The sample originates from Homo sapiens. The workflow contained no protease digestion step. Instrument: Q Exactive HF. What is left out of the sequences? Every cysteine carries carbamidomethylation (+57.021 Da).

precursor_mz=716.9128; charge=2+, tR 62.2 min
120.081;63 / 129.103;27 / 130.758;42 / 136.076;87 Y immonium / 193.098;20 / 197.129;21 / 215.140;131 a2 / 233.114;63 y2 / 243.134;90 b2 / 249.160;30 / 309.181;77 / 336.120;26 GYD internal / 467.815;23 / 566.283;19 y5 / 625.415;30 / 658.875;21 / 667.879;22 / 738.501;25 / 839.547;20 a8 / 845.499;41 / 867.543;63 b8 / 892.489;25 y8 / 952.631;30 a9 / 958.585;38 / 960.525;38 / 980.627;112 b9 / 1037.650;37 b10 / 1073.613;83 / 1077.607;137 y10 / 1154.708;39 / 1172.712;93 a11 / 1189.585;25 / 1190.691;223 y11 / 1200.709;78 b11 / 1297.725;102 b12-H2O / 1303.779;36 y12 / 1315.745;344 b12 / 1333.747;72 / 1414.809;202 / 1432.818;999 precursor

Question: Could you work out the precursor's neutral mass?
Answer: Subtract 1.00728 from the m/z and multiply the result by 2: 1431.811 Da.

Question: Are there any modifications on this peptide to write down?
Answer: No, there is none to report.

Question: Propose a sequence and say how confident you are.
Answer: EIIGKRGIIGYDV
Match confidence: 99%

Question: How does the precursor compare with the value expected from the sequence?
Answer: The mass error is +1.7 ppm, as the calculated m/z is 716.9116.

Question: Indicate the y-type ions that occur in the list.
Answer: y2, y5, y8, y10, y11 and y12.

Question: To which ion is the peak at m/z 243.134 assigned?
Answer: The ion at m/z 243.134 is b2, corresponding to the first 2 residues (EI), charge 1+.